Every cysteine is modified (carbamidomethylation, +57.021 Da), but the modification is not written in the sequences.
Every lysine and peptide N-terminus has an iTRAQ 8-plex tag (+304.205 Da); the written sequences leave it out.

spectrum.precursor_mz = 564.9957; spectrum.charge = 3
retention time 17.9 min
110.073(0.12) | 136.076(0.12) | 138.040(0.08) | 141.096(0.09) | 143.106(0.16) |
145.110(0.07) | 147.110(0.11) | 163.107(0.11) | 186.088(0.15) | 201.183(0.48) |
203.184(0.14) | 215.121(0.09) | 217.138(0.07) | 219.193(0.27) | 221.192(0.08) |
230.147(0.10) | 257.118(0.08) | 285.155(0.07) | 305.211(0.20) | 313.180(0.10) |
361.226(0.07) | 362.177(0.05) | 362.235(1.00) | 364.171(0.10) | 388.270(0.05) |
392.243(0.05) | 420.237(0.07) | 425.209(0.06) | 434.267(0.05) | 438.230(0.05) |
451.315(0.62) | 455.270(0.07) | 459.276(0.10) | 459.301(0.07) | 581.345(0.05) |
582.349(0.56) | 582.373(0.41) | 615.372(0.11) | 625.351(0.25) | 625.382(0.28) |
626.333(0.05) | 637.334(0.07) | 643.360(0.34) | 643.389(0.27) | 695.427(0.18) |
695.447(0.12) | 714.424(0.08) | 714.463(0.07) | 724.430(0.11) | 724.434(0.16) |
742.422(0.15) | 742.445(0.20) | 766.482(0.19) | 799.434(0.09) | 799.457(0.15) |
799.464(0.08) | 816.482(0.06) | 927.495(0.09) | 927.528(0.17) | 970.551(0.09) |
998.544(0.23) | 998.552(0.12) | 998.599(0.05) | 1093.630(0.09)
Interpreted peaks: 451.315: y1 +K; 582.349: y2 +M; 695.447: y3 +I; 766.482: y4 +A; 362.235: b1 +G; 643.360: b4 +PPS; 742.445: b5 +V; 799.464: b6 +G; 927.528: b7 +Q; 998.552: b8 +A; 625.351: b4-H2O; 724.430: b5-H2O; 1093.630: b9-H2O; 285.155: int. VGQ; 305.211: whole tag
Potential peptides:
* GPPSVGQAIMK, 0.99
PTMs: only the fixed ones | Molecular formula: C61[13C]14H129N19[15N]2O20S | Mass error: -11.9 ppm | Matched intensity: 41% | Organism: Arachis hypogaea | Order not fixed by the main ion series: P2-S4

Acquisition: The sample comes from Arachis hypogaea. Recorded for this sample: run type: fraction series; material: shell; extract: high-pH reversed-phase peptide fraction; itraq channels: mixed treatment conditions. Enzyme used for proteolysis: trypsin. Spectra from TripleTOF 5600.